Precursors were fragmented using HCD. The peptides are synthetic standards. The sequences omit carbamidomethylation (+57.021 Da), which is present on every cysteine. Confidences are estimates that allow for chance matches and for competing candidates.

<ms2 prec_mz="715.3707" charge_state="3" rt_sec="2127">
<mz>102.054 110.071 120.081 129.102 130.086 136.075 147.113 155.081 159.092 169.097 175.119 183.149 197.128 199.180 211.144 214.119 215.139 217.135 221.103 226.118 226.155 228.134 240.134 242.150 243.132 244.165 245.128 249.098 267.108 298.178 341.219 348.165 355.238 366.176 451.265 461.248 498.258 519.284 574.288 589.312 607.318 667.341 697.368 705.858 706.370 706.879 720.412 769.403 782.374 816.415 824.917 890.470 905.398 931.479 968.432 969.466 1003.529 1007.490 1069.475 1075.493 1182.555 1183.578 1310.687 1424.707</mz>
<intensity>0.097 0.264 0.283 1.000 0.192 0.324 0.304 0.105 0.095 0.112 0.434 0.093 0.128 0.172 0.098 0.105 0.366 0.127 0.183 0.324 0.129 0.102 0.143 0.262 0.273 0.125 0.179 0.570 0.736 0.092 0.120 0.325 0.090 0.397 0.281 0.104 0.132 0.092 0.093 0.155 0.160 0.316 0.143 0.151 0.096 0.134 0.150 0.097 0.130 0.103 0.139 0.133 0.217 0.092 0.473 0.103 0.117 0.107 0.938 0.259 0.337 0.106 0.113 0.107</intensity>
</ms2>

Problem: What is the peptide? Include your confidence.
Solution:
#1 EHVLQINKLTGEDTDLYR (prob. 0.99)

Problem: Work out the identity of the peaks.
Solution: 102.054 is a1, 110.071 is imm(H), 136.075 is imm(Y), 175.119 is y1, 197.128 is internal LT-18, 215.139 is internal LT, 228.134 is internal IN, 240.134 is b4^2, 242.150 is internal LQ, 249.098 is b2-18, 267.108 is b2, 341.219 is internal VLQ, 348.165 is b3-18, 366.176 is b3, 451.265 is y3, 461.248 is b4-18, 589.312 is b5-18, 607.318 is b5, 667.341 is y5, 769.403 is y13^2, 782.374 is y6, 824.917 is y14-17^2, 968.432 is y8, 1069.475 is y9, 1182.555 is y10, 1424.707 is y12

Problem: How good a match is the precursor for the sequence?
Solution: The theoretical m/z is 715.3709, which gives an error of -0.3 ppm.

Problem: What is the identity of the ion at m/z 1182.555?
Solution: Peak at m/z 1182.555, assigned y10: the last 10 residues (LTGEDTDLYR), charge 1+.

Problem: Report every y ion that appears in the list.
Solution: y1, y3, y5, y6, y8, y9, y10, y12 and y13.